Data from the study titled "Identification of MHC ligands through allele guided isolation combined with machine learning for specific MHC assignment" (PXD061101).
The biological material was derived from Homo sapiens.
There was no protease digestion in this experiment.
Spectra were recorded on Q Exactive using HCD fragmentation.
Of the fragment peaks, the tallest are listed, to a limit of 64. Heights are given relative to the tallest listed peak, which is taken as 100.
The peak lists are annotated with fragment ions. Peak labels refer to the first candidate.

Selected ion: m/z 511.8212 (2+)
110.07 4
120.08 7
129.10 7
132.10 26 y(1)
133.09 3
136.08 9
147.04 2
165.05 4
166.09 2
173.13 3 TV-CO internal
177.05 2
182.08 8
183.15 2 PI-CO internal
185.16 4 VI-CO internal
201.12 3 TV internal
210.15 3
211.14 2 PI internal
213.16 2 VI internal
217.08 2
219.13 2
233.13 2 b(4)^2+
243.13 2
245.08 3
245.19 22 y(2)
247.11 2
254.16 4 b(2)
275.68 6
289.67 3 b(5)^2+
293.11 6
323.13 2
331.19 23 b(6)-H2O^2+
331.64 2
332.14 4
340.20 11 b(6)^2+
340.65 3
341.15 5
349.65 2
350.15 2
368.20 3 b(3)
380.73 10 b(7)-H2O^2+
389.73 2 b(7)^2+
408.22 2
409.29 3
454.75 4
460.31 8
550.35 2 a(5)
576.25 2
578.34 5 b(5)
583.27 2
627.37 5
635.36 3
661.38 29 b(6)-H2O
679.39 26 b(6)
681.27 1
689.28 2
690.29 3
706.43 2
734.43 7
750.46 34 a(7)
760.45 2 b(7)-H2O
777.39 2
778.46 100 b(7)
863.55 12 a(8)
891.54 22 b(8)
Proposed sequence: RPNPITVIL
Certainty: confident, 99%
Elemental formula: C47H83N13O12
Precursor error: -0.6 ppm
Explained intensity: 72%
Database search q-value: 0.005
Precursor neutral mass: 1021.628 Da